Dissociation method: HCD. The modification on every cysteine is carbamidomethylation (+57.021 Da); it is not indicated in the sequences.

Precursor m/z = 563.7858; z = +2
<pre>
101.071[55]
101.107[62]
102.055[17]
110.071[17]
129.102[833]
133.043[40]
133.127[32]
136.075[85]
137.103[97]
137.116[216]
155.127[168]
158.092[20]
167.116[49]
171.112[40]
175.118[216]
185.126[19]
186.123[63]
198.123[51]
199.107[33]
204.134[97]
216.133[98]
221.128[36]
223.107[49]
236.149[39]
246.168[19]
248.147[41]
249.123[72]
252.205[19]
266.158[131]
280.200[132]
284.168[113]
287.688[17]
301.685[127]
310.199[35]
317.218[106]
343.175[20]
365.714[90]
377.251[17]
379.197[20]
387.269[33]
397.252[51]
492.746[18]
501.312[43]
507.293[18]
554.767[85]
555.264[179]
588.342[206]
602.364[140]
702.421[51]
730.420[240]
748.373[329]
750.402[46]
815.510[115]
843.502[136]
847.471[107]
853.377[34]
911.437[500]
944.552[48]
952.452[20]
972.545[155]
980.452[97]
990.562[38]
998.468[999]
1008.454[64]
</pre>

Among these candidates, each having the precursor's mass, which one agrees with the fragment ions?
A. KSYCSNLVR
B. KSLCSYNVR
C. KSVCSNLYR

Chosen: A (KSYCSNLVR).

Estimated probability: 99%
Peaks accounted for: 101.107 a1; 133.043 imm(C(cam)); 136.075 imm(Y); 158.092 y1-NH3; 175.118 y1; 198.123 b2-H2O; 199.107 b2-NH3; 216.133 b2; 379.197 b3; 387.269 y3; 501.312 y4; 588.342 y5; 748.373 y6; 853.377 b7; 911.437 y7; 952.452 b8; 980.452 y8-H2O; 998.468 y8